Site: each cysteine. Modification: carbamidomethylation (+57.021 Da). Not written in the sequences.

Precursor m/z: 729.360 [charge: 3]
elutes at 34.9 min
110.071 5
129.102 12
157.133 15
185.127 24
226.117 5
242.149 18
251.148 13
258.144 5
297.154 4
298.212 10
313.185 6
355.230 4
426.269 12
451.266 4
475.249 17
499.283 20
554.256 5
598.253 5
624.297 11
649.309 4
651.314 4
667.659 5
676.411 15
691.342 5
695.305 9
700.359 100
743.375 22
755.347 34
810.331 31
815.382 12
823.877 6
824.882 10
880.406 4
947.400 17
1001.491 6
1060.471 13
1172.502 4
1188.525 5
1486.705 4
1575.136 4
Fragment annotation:
110.071 imm(H)
129.102 y1-H2O
157.133 a2
185.127 b2
226.117 int. PQ
242.149 int. LQ
251.148 int. LH
258.144 y2-H2O
297.154 int. PQA
298.212 b3
313.185 int. ALQ
355.230 int. LQL
426.269 b4
475.249 y4
554.256 int. PQAQE
649.309 y11++
667.659 y17+++
676.411 b6
691.342 y18+++
695.305 int. PDRNPD
700.359 y6
743.375 b13++
755.347 y13++
815.382 y7
823.877 y14++
Shortlist: {"LALQLHPDRNPDDPQAQEK picked at isotope +1": "90%"}
Modifications: none | Chemical formula: C93H149N29O32 | Calculated monoisotopic mass: 2184.0923 Da | Source protein: DnaJ homolog subfamily B member 11 (DNAJB11, Q9UBS4) | Species: Homo sapiens | Observed mass: 2185.058 Da (M+1 peak)

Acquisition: Sample origin: Homo sapiens. Protein digestion was performed with trypsin. Method used for fragmentation: HCD.